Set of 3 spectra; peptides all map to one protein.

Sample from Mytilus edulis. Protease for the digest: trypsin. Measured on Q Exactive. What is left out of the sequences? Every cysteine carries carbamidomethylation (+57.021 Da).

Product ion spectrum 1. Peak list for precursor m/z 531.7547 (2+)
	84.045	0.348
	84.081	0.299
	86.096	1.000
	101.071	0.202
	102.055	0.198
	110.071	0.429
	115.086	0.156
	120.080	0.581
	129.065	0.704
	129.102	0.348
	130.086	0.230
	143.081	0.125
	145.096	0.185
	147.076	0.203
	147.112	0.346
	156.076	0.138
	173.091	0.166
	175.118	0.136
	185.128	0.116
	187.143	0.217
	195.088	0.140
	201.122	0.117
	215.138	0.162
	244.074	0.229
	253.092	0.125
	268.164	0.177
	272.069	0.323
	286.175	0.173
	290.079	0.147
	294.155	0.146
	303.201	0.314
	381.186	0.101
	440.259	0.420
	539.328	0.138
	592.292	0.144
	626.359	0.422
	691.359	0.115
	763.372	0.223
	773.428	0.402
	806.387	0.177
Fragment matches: y1+ 147.112, y3+ 303.201, y4+ 440.259, y5+ 539.328, y6+ 626.359, y7+ 773.428, b2+ 290.079, y1-H2O+ 129.102, y1-NH3+ 130.086, y3-NH3+ 286.175, b2-H2O+ 272.069, a1+ 102.055, VHG internal 294.155, SVHG internal 381.186, imm E-H2O 84.045, imm K-NH3 84.081, imm H 110.071, imm F 120.080
First choice: ECFSVHGVK
Confidence: confident

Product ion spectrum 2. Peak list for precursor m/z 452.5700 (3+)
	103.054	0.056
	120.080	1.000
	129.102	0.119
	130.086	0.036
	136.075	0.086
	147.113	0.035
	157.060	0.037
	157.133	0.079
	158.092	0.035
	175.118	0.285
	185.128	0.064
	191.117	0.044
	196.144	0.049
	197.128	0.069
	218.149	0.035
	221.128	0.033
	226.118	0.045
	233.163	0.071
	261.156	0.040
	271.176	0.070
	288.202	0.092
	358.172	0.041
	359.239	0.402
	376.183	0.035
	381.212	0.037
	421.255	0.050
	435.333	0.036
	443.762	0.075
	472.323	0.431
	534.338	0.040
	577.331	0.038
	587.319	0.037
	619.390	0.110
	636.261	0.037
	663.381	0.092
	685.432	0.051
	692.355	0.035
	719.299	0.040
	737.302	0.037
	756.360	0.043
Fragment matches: y1+ 175.118, y2+ 288.202, y3+ 359.239, y4+ 472.323, y5+ 619.390, b3+ 358.172, b5+ 636.261, b6+ 737.302, y1-NH3+ 158.092, y2-NH3+ 271.176, b2-NH3+ 226.118, b6-H2O+ 719.299, IA-CO internal 157.133, IA internal 185.128, FI-CO internal 233.163, FI internal 261.156, imm F 120.080, imm Y 136.075
First choice: NKDYDTFIAIR
Confidence: confident

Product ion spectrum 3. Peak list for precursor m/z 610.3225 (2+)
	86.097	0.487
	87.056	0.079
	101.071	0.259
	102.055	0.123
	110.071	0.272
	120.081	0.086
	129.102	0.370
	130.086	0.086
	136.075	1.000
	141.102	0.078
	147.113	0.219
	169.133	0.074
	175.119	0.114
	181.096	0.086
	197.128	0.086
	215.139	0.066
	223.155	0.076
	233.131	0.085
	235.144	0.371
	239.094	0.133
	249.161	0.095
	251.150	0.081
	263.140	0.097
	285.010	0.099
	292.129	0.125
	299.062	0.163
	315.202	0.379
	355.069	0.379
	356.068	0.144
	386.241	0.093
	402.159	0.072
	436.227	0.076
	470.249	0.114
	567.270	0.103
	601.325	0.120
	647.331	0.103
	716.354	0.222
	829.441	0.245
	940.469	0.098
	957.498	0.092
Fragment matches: y1+ 147.113, y3+ 315.202, y4+ 386.241, y6+ 601.325, y7+ 716.354, y8+ 829.441, y9+ 957.498, b2+ 263.140, y1-H2O+ 129.102, y1-NH3+ 130.086, y9-NH3+ 940.469, y9-H2O++ 470.249, a2+ 235.144, YQ internal 292.129, DTNA internal 402.159, imm L/I 86.097, imm N 87.056, imm Q 101.071, imm Y 136.075
First choice: VYQLDTNAPAK
Confidence: confident

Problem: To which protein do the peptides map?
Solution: LMAN2 (MEDL_34638, A0A8S3SWR3).

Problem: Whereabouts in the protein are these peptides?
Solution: NKDYDTFIAIR (188-198), ECFSVHGVK (218-226), VYQLDTNAPAK (253-263).

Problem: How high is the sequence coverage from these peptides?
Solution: Of the 333 residues in the protein, the peptides cover 31, or 9%.